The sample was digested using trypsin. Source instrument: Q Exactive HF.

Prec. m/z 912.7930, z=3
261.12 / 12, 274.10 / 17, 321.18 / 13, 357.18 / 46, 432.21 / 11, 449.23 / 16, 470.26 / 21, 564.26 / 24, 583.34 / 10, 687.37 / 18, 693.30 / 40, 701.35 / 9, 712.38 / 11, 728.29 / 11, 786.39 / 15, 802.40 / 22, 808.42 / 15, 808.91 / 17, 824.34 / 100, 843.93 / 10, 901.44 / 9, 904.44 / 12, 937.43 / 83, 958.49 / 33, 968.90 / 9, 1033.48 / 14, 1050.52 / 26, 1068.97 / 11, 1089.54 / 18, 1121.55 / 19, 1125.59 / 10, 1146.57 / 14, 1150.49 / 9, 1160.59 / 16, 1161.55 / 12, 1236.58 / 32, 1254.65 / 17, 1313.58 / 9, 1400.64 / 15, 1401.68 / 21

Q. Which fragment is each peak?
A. 321.18 is y3, 357.18 is b3, 432.21 is y4-NH3, 449.23 is y4, 470.26 is b4, 564.26 is y5, 583.34 is b5, 693.30 is y6, 712.38 is b6, 824.34 is y7, 843.93 is b15 2+, 937.43 is y8, 1033.48 is y9-NH3, 1050.52 is y9, 1121.55 is y10, 1236.58 is y11, 1254.65 is b11

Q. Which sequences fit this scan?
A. LDQILEGKLDEFVDALIMEDQSSK, 99%

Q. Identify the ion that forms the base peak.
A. The identity of the m/z 824.34 peak is y7: the last 7 residues (MEDQSSK), charge 1+.

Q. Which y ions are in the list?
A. y3, y4, y5, y6, y7, y8, y9, y10 and y11.